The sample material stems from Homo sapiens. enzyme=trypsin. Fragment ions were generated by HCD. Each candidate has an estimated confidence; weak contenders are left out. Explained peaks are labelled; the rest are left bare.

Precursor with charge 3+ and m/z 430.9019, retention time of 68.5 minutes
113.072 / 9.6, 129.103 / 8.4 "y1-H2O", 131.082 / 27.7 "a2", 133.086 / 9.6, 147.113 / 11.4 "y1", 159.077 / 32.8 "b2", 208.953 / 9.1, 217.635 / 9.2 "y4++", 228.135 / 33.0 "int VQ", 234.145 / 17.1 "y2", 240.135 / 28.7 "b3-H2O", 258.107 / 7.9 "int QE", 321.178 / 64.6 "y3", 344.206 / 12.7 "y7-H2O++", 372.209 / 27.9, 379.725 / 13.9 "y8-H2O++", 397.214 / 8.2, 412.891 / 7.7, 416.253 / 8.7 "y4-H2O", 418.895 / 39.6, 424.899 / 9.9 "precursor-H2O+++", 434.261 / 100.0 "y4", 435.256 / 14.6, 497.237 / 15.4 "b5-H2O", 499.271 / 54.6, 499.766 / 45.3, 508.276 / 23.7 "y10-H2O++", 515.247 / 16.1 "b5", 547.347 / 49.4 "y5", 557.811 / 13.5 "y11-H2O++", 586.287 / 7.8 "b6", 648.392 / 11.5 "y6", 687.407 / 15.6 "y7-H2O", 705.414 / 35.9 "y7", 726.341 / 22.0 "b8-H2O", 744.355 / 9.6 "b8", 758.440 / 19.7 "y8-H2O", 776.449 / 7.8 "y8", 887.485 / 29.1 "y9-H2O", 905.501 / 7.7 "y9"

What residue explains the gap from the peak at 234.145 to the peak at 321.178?
The gap amounts to 87.033; the matching residue is serine (S) at residue mass 87.032.

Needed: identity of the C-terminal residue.
It is lysine (K).

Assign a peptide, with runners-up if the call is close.
GTVQEAGTLLSSK [99%]

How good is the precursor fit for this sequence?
+0.9 ppm, based on a calculated m/z of 430.9015.